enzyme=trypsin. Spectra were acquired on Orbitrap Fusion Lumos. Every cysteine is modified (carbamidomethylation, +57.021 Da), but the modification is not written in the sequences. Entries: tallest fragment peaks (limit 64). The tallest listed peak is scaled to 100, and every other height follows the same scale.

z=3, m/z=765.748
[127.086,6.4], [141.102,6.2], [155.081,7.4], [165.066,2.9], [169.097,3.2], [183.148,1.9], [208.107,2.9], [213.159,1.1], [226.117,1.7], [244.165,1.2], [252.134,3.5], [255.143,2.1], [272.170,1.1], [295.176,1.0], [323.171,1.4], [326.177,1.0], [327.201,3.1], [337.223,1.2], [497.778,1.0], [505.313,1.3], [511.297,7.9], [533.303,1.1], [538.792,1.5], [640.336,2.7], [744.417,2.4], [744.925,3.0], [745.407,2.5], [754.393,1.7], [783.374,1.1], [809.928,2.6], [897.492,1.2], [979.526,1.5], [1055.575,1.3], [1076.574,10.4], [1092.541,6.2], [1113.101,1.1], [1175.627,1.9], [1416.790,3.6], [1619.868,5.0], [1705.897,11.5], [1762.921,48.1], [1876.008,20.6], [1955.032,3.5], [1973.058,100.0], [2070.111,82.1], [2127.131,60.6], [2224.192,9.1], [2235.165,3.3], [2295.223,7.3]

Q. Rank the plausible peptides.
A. APGPPLGSMAALRPPLEEPAAPR
Confidence in the match: 0.99

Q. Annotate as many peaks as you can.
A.
1973.058  y19
2070.111  y20
2127.131  y21
1762.921  y17
1876.008  y18
1705.897  y16
1076.574  y10
2224.192  y22
511.297  y5
155.081  PG internal
2295.223  parent
127.086  PG-CO internal
141.102  a2
1416.790  y13
1955.032  y19-H2O
252.134  PGP internal
169.097  b2
744.925  y14 2+ isotope
208.107  b3-H2O
640.336  y6
809.928  y15 2+
744.417  y14 2+
255.143  y2-NH3
226.117  b3
538.792  y10 2+
979.526  y9
323.171  b4
505.313  a6
533.303  b6
272.170  y2
295.176  a4
326.177  y3-NH3

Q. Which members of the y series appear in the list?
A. y2, y5, y6, y9, y10, y13, y14, y15, y16, y17, y18, y19, y20, y21 and y22.

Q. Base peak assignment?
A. The signal at m/z 1973.058 is annotated y19: the last 19 residues (PLGSMAALRPPLEEPAAPR), charge 1+.